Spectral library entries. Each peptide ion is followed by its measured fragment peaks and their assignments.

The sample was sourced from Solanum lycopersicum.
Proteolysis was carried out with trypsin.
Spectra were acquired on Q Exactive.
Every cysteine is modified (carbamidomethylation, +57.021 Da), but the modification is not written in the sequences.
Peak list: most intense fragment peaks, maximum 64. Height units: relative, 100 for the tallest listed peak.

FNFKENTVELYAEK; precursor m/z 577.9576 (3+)
110.071:3
120.081:100 imm. F
129.102:62 y1-H2O
130.086:12 y1-NH3
136.076:64 imm. Y
143.117:5
147.113:24 y1
157.133:14
171.113:3
171.149:5
173.128:7 internal TV-CO
175.119:6
185.129:6
201.123:6 internal TV
207.114:4 internal YA-CO
212.103:3
215.139:6 internal EL-CO
217.097:12
229.118:3 internal VE
234.124:6 a2
235.107:7 internal YA
235.144:28
240.134:7
243.135:8 internal EL
244.166:8
245.092:6 b2-NH3
258.145:22 y2-H2O
262.119:17 b2
263.140:8
275.172:6
276.157:11 y2
304.162:3
320.162:11
336.170:3
341.148:5
347.192:21 y3
387.202:3
388.188:3 internal ELY-H2O
406.198:3 internal ELY
428.175:3
450.735:3
477.238:3
487.250:31
507.280:5
510.256:21 y4
574.291:3
603.271:3
623.339:17 y5
637.333:7
638.335:7
666.326:3 b5
671.336:15
688.323:5
716.348:3
717.336:3
721.346:11
734.370:7 y6-H2O
752.382:31 y6
760.390:3
851.453:3 y7
863.404:8 b7-H2O
879.467:3
881.414:8 b7
891.463:12
Match probability: 99%

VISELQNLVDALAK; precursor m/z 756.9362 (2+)
120.081:26
129.102:9 y1-H2O
147.113:5 y1
175.120:7
185.165:100 a2
200.140:21 y2-H2O
201.124:24 y2-NH3
213.160:41 b2
217.082:24 internal SE
218.150:19 y2
226.235:5
226.253:6
233.165:20
242.151:8 internal LQ
261.160:27
262.119:9
272.161:11
282.183:7 b3-H2O
300.193:6 b3
312.155:8 internal ISE-H2O
330.168:24 internal ISE
331.235:6 y3
356.195:8 internal LQN
375.204:24
402.272:27 y4
411.226:6 b4-H2O
429.235:11 b4
503.259:6
517.300:29 y5
520.291:33
616.365:20 y6
633.373:36
729.451:8 y7
748.403:6
749.393:6
843.495:36 y8
895.473:9
896.476:24
954.532:18 y9-NH3
971.553:24 y9
1006.510:7
1023.525:10
1024.519:39
1084.638:25 y10
1085.664:10
1128.643:7
1137.621:19
1213.681:9 y11
1251.656:19
1300.716:51 y12
Match probability: 99%

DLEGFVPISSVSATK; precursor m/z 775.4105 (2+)
120.081:22 imm. F
129.102:7 y1-H2O
136.076:9
147.113:5 y1
175.119:6
183.149:5 internal PI-CO
187.072:7 internal EG
201.087:2
201.123:40 a2
205.098:2 internal GF
211.144:2 internal PI
215.140:5 internal LE-CO
229.118:21 b2
243.135:2 internal LE
248.161:2 y2
249.127:6
276.168:2
298.177:5 internal PIS
303.171:2
316.128:2 internal EGF-H2O
320.125:2
328.151:2
331.166:5
334.141:7 internal EGF
358.164:5 b3
367.198:4
406.229:11 y4
415.183:16 b4
431.157:3
445.252:3 y9^2
449.169:2
460.209:6
466.268:7
469.230:2
517.237:5
530.226:2
534.257:12 a5
539.331:7
548.233:2
562.254:9 b5
592.334:5 y6
624.336:2
633.328:2 a6
661.319:2 b6
679.365:11 y7
715.405:2
725.384:2
831.439:2
862.474:3
871.494:6 y9-H2O
872.475:2 y9-NH3
889.499:100 y9
902.478:2
953.521:3
963.528:11
964.518:5
988.567:17 y10
1076.612:4
1133.566:2
1135.632:6 y11
1192.659:10 y12
1236.651:5
1253.622:2
1321.708:2 y13
Match probability: 99%

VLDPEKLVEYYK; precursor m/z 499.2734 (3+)
110.072:7
119.050:4
120.081:21
129.066:3
129.102:49 y1-H2O
130.086:17 y1-NH3
136.076:51 imm. Y
147.113:33 y1
157.133:4
159.092:4
175.119:7
183.149:3
185.092:7 internal DP-CO
185.165:75 a2
199.108:17 internal PE-CO
199.180:56
201.124:6 internal LD-CO
213.087:7 internal DP
213.160:27 b2
227.102:19 internal PE
227.175:33
229.119:4 internal LD
233.095:12
240.135:12
242.152:4
310.178:23 y2
324.118:4 internal DPE-H2O
342.131:7 internal DPE
342.204:4 internal LVE
343.126:4
352.198:4
355.198:6 internal PEK
468.284:7 internal PEKL
473.237:17 y3
531.324:36
567.348:5 internal PEKLV
583.313:5
584.272:5 y4-H2O
584.818:41 y9^2
602.284:14 y4
623.333:4
644.403:5
696.392:5 internal PEKLVE
701.330:7
701.441:37
736.425:6
772.468:100
811.416:4
814.434:36 y6
859.450:5
883.401:4
885.563:6
942.527:25 y7
1071.579:12 y8
1168.614:7 y9
Match probability: 99%